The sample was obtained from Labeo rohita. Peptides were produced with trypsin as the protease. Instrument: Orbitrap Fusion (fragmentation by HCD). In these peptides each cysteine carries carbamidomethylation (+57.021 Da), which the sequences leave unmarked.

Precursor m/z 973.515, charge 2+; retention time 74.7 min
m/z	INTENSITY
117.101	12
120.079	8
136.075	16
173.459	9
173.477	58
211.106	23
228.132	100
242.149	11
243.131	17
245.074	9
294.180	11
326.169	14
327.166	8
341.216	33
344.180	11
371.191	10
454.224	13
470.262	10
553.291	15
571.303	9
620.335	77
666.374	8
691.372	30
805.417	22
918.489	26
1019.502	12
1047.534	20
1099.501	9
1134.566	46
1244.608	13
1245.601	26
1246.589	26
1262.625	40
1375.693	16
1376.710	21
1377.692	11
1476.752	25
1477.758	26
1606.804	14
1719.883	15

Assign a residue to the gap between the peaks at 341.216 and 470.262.
The match is glutamate (E): gap 129.046, residue mass 129.043.

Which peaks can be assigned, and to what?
{"y2 +FK": 294.180, "y5 +PTQ": 620.335, "y6 +A": 691.372, "y7 +N": 805.417, "y8 +L": 918.489, "y9 +E": 1047.534, "y10 +S": 1134.566, "y11 +Q": 1262.625, "y12 +I": 1375.693, "y13 +T": 1476.752, "b2 +VQ": 228.132, "b3 +L": 341.216, "b4 +E": 470.262, "b5 +T": 571.303, "y11-H2O": 1244.608, "y11-NH3": 1245.601, "b2-NH3": 211.106, "b5-H2O": 553.291, "b6-H2O": 666.374, "internal QL": 242.149, "internal LE": 243.131, "internal LET-H2O": 326.169, "internal LET": 344.180, "internal QLE": 371.191, "F immonium": 120.079, "y13 isotope": 1477.758}

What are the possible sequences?
VQLETIQSELNAPTQFK
Certainty: confident, 99%
Alternative assignments: none found

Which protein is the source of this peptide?
Nucleoporin p54 isoform X1 (ROHU_036945, A0A498MHI9), residues 1381 to 1397 (other genes whose proteins hold it: 1).

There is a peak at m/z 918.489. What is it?
The peak at m/z 918.489 is the ion y8, which here means the last 8 residues (LNAPTQFK), charge 1+.